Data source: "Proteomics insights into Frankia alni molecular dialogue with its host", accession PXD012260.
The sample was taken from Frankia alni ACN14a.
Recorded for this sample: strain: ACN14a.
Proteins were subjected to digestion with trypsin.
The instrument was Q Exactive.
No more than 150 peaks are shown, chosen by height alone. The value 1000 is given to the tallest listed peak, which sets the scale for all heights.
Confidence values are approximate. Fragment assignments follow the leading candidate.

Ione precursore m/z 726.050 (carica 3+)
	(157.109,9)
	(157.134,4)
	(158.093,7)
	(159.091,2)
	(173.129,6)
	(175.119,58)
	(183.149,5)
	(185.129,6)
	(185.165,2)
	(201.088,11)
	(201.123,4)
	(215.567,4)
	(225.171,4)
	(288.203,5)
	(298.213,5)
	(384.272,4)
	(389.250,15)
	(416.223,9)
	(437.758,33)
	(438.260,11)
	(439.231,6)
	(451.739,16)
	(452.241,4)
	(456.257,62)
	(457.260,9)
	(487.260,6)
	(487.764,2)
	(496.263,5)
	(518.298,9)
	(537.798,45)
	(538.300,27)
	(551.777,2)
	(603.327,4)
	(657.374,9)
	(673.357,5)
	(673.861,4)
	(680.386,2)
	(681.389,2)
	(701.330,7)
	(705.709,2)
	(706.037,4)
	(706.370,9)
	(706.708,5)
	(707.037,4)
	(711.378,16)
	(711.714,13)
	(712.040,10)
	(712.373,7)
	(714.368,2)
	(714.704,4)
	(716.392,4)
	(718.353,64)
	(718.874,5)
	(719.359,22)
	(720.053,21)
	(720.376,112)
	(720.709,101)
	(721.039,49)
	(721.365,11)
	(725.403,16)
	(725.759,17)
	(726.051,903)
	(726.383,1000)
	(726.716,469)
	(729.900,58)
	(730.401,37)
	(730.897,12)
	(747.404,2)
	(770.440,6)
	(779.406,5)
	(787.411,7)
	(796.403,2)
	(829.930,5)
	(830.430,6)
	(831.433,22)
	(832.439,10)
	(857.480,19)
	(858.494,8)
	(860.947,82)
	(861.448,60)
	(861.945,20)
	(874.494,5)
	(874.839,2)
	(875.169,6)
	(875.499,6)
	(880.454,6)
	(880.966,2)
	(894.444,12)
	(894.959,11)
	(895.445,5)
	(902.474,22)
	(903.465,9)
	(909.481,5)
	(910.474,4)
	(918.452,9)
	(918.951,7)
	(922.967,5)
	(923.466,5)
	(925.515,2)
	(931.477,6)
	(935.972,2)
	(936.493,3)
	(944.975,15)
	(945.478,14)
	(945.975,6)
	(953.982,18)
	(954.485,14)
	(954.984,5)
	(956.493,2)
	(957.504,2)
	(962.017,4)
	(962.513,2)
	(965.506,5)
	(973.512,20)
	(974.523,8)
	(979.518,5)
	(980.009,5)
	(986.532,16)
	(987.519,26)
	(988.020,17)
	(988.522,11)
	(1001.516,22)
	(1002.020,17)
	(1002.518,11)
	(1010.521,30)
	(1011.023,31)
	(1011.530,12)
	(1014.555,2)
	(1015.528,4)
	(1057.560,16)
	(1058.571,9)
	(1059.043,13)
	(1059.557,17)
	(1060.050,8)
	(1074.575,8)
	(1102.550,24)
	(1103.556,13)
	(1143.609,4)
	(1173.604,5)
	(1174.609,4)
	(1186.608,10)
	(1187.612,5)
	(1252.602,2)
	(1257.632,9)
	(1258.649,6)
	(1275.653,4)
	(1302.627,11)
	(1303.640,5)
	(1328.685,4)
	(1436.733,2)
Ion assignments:
p+++ M+1: 726.383
p+++: 726.051
p+++ M+2: 726.716
p-NH3+++: 720.376
p-NH3+++ M+1: 720.709
y15++: 860.947
b6+: 718.353
b4+: 456.257
y15++ M+1: 861.448
y13++: 729.900
y1+: 175.119
p-NH3+++ M+2: 721.039
y9++: 537.798
y13++ M+1: 730.401
y7++: 437.758
y18++ M+1: 1011.023
y18++: 1010.521
y9++ M+1: 538.300
b10+: 1102.550
b8+: 902.474
b6+ M+1: 719.359
b18++: 1001.516
b7+: 831.433
p-H2O+++: 720.053
y15++ M+2: 861.945
b9+: 973.512
y7-NH3+: 857.480
y17++: 953.982
b18++ M+1: 1002.020
y9-NH3+: 1057.560
y8-NH3+: 986.532
b8++: 451.739
b17++: 944.975
y3+: 389.250
b17++ M+1: 945.478
y17++ M+1: 954.485
b10+ M+1: 1103.556
y13++ M+2: 730.897
b16++: 894.444
y18++ M+2: 1011.530
b12+: 1302.627
b18++ M+2: 1002.518
y7++ M+1: 438.260
internal AE: 201.088
b7+ M+1: 832.439
y10-NH3+: 1186.608
b4+ M+1: 457.260
y16++: 918.452
b7++: 416.223
y9-NH3+ M+1: 1058.571
y1-H2O+: 157.109
y5-NH3+: 657.374
y11-NH3+: 1257.632
y4+: 518.298
b9+ M+1: 974.523
y9+: 1074.575
y16++ M+1: 918.951
b6-NH3+: 701.330
y14++: 787.411
y1-NH3+: 158.093
internal SL-CO: 173.129
internal LA: 185.129
b9++: 487.260
b4-NH3+: 439.231
b17++ M+2: 945.975
b15++ M+1: 830.430
y6-NH3+: 770.440
b12+ M+1: 1303.640
b15++: 829.930
y17++ M+2: 954.984
y10-NH3+ M+1: 1187.612
y12++: 673.357
b11+: 1173.604
y2+: 288.203
y12++ M+1: 673.861
b8++ M+1: 452.241
b5+: 603.327
y12-NH3+: 1328.685
internal SL: 201.123
internal LA-CO: 157.134
b11+ M+1: 1174.609
b9-NH3+: 956.493
b9++ M+1: 487.764
b9-NH3+ M+1: 957.504
b17-H2O++: 935.972
b10++: 551.777
Best candidate: RLADFDLAAEAESLRETIR
Est. probability: 99%
Mods: none | Formula: C93H154N28O32 | Calculated monoisotopic mass: 2175.1284 Da | Cleavages seen: 16 of 18 | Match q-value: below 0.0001 | Protein match: DNA-directed RNA polymerase subunit beta' (rpoC, Q0RRS9) | Taxon: Frankia alni | Precursor neutral mass: 2175.128 Da